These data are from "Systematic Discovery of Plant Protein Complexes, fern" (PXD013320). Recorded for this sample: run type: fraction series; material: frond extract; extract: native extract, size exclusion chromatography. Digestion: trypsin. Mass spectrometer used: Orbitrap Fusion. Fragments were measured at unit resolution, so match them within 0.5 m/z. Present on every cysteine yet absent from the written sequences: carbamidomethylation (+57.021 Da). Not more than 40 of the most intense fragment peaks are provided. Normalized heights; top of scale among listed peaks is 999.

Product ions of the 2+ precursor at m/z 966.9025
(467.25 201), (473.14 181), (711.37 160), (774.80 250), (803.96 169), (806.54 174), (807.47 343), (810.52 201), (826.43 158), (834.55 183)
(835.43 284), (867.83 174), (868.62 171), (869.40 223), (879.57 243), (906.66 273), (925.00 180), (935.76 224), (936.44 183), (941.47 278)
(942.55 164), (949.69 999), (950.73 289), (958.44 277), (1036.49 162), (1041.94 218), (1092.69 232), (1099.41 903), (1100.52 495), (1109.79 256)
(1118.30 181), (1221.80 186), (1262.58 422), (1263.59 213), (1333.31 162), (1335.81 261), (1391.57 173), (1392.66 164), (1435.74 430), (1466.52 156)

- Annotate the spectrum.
  467.25 [y_3], 711.37 [y_5], 826.43 [y_6], 941.47 [y_7], 1099.41 [y_9], 1262.58 [y_10], 1391.57 [y_11], 810.52 [y_13^2+], 867.83 [y_14^2+], 834.55 [b_7], 1466.52 [b_13], 806.54 [a_7], 942.55 [y_7 M+1], 1100.52 [y_9 M+1], 1263.59 [y_10 M+1], 1392.66 [y_11 M+1]

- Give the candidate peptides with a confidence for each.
  VVDLDEYGTDDDEYER - 0.99

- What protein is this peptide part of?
  NADPH--cytochrome P450 reductase (KP509_21G089000, A0A8T2SCW7), residues 105 to 120.

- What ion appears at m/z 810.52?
  For m/z 810.52, the assignment is y_13^2+: the last 13 residues (LDEYGTDDDEYER), charge 2+.

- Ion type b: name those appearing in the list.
  b7 and b13.